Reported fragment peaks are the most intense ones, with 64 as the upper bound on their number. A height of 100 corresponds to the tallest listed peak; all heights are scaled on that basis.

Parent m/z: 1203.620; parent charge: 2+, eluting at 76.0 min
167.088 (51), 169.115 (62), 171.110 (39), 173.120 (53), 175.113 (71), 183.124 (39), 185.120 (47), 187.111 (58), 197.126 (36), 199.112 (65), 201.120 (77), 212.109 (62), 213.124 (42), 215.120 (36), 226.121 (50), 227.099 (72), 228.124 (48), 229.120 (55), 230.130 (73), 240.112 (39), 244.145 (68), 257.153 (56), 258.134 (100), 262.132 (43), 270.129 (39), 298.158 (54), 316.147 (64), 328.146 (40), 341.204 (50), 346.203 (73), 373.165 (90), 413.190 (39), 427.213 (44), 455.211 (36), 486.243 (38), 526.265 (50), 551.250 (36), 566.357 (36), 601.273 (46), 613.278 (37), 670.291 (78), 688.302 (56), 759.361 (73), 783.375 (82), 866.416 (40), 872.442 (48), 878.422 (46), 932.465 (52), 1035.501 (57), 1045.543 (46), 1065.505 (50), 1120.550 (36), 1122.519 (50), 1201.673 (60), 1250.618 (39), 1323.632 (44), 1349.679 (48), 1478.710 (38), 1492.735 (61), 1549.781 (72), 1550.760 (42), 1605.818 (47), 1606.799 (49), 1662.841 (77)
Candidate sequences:
1. (+57.02)-SLDLDSIIAEVKAQYEDIAQK | unlikely
Precursor neutral mass: 2405.225 Da
Annotated peaks:
| m/z | ion |
|---|---|
| 346.20 | y3 |
| 373.17 | b3 |
| 486.24 | b4 |
| 601.27 | b5 |
| 670.29 | b6-H2O |
| 688.30 | b6 |
| 783.38 | b7-H2O |
| 866.42 | y7 |
| 1065.51 | y9 |
| 1492.74 | y13 |
| 1605.82 | y14 |

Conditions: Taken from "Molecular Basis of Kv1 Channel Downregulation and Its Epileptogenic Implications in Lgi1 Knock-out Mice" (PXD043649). Sample origin: Mus musculus. Conditions of this sample: extract: anti-Kv1.2 immunoprecipitate (CHAPS-solubilised). For digestion, trypsin was used. Run on Q Exactive.